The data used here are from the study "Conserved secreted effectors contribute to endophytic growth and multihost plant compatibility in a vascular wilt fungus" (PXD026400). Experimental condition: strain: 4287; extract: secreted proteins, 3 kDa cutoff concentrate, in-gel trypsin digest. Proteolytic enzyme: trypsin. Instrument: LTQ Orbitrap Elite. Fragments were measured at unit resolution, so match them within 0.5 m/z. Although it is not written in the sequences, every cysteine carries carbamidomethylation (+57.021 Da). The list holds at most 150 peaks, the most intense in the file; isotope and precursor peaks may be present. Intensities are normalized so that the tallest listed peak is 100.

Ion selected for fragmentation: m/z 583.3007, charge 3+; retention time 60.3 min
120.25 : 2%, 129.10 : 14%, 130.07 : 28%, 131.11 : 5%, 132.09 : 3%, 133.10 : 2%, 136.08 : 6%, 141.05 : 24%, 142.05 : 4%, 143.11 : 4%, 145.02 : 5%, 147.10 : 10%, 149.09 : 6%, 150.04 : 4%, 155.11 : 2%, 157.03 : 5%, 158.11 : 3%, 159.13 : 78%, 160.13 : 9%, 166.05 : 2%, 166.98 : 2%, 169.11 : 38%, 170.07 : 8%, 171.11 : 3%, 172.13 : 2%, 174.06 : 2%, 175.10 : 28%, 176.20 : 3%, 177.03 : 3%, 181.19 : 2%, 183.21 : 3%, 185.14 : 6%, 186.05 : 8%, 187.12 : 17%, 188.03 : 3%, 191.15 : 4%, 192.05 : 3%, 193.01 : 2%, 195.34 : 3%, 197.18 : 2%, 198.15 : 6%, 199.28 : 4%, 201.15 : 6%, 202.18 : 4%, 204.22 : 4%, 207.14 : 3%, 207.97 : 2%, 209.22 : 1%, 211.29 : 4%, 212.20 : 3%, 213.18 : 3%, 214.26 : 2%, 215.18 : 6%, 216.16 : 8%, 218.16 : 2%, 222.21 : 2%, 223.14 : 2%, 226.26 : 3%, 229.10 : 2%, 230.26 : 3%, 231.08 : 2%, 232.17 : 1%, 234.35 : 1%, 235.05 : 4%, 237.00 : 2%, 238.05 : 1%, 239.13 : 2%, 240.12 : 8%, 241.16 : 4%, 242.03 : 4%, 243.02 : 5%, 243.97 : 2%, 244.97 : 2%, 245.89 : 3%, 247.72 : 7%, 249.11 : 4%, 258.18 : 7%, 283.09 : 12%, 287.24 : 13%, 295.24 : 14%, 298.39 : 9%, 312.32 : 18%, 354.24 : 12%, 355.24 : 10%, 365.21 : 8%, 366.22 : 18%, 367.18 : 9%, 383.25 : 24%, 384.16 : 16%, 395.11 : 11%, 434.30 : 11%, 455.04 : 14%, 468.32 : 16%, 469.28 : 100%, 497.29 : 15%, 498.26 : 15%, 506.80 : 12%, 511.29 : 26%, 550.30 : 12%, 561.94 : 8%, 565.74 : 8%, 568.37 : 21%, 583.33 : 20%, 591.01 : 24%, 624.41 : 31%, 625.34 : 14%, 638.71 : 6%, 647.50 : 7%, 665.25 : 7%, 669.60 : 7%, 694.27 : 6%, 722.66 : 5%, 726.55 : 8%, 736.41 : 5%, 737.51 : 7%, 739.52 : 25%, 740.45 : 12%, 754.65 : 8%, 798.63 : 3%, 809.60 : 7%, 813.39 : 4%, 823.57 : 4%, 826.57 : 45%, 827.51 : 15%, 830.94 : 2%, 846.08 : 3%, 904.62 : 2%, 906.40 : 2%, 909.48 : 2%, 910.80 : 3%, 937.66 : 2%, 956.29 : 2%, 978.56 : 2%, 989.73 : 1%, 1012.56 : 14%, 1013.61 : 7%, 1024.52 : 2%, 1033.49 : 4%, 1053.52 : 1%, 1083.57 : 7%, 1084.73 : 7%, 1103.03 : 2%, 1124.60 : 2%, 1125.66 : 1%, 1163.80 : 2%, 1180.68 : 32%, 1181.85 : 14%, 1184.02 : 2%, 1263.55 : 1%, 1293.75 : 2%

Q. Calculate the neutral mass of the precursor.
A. Applying (m/z − 1.00728) × 3 yields 1746.880 Da.

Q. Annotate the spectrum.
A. y1 at 175.10; y2 at 312.32; y3 at 383.25; y4 at 511.29; y5 at 624.41; y6 at 739.52; y7 at 826.57; y8 at 1012.56; y8^2+ at 506.80; y9 at 1083.57; y10 at 1180.68; y10^2+ at 591.01; y11 at 1293.75; b2 at 169.11; b3 at 240.12; b4 at 354.24; b6 at 568.37; b8 at 736.41; b11 at 1124.60; y2-NH3 at 295.24; y3-H2O at 365.21; y3-NH3 at 366.22; b3-H2O at 222.21; b6-H2O at 550.30; immonium W at 159.13; y5 M+1 at 625.34; y6 M+1 at 740.45; y7 M+1 at 827.51; y8 M+1 at 1013.61; b11 M+1 at 1125.66; y10 M+1 at 1181.85

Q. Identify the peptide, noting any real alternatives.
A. APANTLPAWSDLQAHR
ID confidence: 99%
Also possible: nothing close

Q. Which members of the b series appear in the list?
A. b2, b3, b4, b6, b8 and b11.